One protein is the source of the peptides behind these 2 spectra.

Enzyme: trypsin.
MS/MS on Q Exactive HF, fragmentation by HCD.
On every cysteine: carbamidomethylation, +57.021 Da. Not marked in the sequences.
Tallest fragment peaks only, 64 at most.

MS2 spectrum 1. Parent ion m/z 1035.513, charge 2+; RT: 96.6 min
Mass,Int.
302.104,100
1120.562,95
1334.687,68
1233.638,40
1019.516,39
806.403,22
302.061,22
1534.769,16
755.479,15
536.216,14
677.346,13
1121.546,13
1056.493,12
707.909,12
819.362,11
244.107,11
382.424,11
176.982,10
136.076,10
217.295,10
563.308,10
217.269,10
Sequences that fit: {"WGYESLTITNVENSTLSR": "almost certain, 99%"}
Fragment matches: immonium Y at 136.076, b2 at 244.107, b4 at 536.216, y5 at 563.308, y6 at 677.346, y7 at 806.403, b7-H2O at 819.362, y9 at 1019.516, y10 at 1120.562, y11 at 1233.638, y12 at 1334.687

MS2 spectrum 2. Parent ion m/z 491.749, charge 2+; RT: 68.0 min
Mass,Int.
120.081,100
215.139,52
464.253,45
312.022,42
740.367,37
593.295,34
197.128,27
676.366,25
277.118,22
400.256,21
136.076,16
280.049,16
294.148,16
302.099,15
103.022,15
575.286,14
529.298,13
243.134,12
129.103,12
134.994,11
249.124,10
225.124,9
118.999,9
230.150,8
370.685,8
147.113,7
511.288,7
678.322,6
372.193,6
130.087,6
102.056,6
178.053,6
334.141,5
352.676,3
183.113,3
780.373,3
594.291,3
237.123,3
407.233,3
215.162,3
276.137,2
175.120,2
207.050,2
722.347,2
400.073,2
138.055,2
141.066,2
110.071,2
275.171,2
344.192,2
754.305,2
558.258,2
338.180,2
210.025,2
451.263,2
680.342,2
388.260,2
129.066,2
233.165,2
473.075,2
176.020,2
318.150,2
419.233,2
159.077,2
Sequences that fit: {"ELFEGLM[+15.9949]K": "almost certain, 99%"}
Fragment matches: a1 at 102.056, immonium F at 120.081, y1-H2O at 129.103, y1-NH3 at 130.087, y1 at 147.113, a2 at 215.139, b2-H2O at 225.124, y2-CH4SO at 230.150, b2 at 243.134, y2-H2O at 276.137, y2-NH3 at 277.118, y2 at 294.148, int. GLM[+15.9949] at 318.150, int. FEG at 334.141, y6^2 at 370.685, b3-H2O at 372.193, y4-CH4SO at 400.256, y3 at 407.233, y4 at 464.253, y5-CH4SO at 529.298, b5-H2O at 558.258, y5-H2O at 575.286, y5 at 593.295, y6-CH4SO at 676.366, y6-H2O at 722.347, y6 at 740.367

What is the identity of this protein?
Glutamine--fructose-6-phosphate aminotransferase [isomerizing] (glmS, A0A3S6QRI9, Liquorilactobacillus hordei).

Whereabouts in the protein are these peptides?
ELFEGLMK (314-321), WGYESLTITNVENSTLSR (367-384).

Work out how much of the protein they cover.
The coverage comes to 26 of 606 residues, or 4%.